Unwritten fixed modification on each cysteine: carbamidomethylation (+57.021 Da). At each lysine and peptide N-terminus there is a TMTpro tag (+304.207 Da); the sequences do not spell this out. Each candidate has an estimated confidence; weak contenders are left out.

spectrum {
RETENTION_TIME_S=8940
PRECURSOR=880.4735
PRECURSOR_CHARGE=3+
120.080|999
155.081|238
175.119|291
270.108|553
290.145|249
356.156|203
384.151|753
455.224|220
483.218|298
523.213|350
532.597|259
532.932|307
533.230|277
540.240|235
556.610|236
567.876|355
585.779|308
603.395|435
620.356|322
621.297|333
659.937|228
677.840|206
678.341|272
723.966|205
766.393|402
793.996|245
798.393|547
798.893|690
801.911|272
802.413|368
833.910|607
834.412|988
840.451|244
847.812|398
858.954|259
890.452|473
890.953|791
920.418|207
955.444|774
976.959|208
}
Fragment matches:
175.119 → y1 +R
290.145 → y2 +D
533.230 → y4 +QD
955.444 → y8
567.876 → b5++
603.395 → b6++ +A
659.937 → b7++ +L
723.966 → b8++ +Q
793.996 → b10-H3PO4++
847.812 → prec-H3PO4+++
Likeliest peptide: KVQVAALQAS(ph)PPLDQDDR [90%]
Mods: phosphorylation on S10
Monoisotopic mass: 2638.3977 Da
Precursor mass error: +0.4 ppm
Cleavages seen: 8 of 17
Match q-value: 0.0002
From protein: Tight junction protein 2 (TJP2, Q9UDY2)
Residues: 121-138
Taxon: Homo sapiens
Order not shown by the fragments: K1-A5, A9-S10, P11-D14, Q15-D16

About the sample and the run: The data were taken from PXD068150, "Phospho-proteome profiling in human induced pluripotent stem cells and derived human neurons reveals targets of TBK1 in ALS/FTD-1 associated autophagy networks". organism=Homo sapiens. Conditions of this sample: method: TMTpro 18-plex, Orbitrap HCD MS2. The proteins had been digested by trypsin. Fragmentation mode: HCD.